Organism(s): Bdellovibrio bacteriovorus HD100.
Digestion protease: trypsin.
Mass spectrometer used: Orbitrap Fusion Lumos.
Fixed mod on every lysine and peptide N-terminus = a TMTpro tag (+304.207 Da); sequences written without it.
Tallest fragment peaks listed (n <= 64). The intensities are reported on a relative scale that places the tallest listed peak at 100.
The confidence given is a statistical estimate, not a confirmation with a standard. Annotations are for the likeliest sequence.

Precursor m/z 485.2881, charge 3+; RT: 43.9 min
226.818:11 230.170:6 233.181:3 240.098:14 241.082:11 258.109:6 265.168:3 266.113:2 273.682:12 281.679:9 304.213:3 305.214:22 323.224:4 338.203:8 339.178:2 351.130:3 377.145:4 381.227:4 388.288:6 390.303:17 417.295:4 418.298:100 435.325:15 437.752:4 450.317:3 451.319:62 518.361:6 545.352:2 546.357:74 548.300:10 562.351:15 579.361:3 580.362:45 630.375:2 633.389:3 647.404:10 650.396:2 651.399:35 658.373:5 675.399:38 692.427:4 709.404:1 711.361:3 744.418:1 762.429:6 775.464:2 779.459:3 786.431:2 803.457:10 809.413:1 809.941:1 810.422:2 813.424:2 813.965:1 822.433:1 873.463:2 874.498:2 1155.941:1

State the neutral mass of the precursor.
1452.842 Da, the result of (m/z minus 1.00728) times 3.

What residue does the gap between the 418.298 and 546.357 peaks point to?
The gap equals 128.059 and corresponds to glutamine (Q), which has a residue mass of 128.059.

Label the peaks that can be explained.
451.32 (y1 +K), 580.36 (y2 +E), 651.40 (y3 +A), 779.46 (y4 +Q), 418.30 (b1 +L), 546.36 (b2 +Q), 675.40 (b3 +E), 803.46 (b4 +Q), 874.50 (b5 +A), 562.35 (y2-H2O), 281.68 (y2-H2O^2+), 633.39 (y3-H2O), 762.43 (y4-NH3), 381.23 (y4-H2O^2+), 658.37 (b3-NH3), 786.43 (b4-NH3), 390.30 (a1), 518.36 (a2), 647.40 (a3), 775.46 (a4), 240.10 (QE-H2O internal), 258.11 (QE internal), 305.21 (whole tag)

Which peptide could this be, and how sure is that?
1) LQEQAEK, probability 99%